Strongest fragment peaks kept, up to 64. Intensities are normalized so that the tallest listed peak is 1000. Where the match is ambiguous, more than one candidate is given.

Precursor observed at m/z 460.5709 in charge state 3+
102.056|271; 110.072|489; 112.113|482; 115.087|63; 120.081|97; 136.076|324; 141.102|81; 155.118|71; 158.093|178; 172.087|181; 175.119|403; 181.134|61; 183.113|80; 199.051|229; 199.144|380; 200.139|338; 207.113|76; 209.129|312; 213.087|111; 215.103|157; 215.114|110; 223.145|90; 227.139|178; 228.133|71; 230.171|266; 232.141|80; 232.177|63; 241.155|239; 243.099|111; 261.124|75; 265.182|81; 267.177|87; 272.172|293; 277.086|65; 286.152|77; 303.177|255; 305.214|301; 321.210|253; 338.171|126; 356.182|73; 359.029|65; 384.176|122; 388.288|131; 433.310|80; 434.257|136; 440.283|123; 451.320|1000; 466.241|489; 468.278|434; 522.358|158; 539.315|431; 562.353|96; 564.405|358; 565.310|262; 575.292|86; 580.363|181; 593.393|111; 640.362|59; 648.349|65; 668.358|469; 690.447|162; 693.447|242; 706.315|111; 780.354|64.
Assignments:
- Imm-E, 102.056
- Imm-Y, 136.076
- y1-NH3, 158.093
- y1, 175.119
- y2-NH3, 215.114
- y2, 232.141
- y3-NH3, 286.152
- y3, 303.177
- whole tag, 305.214
- a1, 440.283
- y4, 466.241
- b1, 468.278
- b2, 539.315
- y5, 565.310
- a3, 640.362
- y6-CH4SO, 648.349
- b3, 668.358
First choice: (+304.21)-YAEM(+15.99)VYAGR
Probability: 0.99
Modifications: a TMTpro tag on the N-terminus and oxidation on M4 | Error: +2.4 ppm | Intensity explained: 34% | Neutral mass: 1378.691 Da

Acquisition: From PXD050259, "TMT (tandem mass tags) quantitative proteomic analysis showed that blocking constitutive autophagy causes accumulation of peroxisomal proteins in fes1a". The specimen is from Arabidopsis thaliana. Sample details: material: seedlings; medium: MS solid medium. Cleaved with trypsin. The instrument in this experiment was Q Exactive HF; ions were fragmented by HCD.